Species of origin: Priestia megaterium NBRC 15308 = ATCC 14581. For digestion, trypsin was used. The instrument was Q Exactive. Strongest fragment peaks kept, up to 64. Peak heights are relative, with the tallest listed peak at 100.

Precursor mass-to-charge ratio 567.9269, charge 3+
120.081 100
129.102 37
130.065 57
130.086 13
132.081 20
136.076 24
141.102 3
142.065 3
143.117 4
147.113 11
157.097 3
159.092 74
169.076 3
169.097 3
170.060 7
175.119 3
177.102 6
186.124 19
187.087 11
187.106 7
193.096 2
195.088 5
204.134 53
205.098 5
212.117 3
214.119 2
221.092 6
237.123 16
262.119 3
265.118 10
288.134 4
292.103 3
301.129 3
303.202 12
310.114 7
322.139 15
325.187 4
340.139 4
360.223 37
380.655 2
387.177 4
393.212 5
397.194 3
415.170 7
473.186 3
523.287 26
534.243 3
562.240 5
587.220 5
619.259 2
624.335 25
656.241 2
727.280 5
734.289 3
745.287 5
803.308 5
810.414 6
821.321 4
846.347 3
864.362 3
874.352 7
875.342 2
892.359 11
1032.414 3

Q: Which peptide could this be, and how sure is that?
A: FGGYHGDSAWTYGVGK - 0.99

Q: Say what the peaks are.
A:
120.081	immonium F
129.102	y1-H2O
130.086	y1-NH3
136.076	immonium Y
147.113	y1
157.097	internal GV
159.092	immonium W
177.102	a2
186.124	y2-H2O
187.087	b2-H2O
187.106	y2-NH3
193.096	internal GY-CO
195.088	internal HG
204.134	y2
205.098	b2
214.119	internal GVG
221.092	internal GY
237.123	internal TY-CO
262.119	b3
265.118	internal TY
288.134	internal WT
301.129	b6-H2O²⁺
303.202	y3
310.114	internal HGD
322.139	internal TYG
360.223	y4
397.194	y7-NH3²⁺
415.170	internal GGYH
523.287	y5
534.243	a5
562.240	b5
619.259	b6
624.335	y6
734.289	b7
803.308	b8-H2O
810.414	y7
821.321	b8
864.362	a9
874.352	b9-H2O
892.359	b9

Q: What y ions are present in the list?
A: y1, y2, y3, y4, y5, y6 and y7.

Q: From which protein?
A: Methionine aminopeptidase (map, A0A0B6AM37), residues 99 to 114.

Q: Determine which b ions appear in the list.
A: b2, b3, b5, b6, b7, b8 and b9.

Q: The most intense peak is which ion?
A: At m/z 120.081 the ion is immonium F, which denotes the immonium ion of phenylalanine.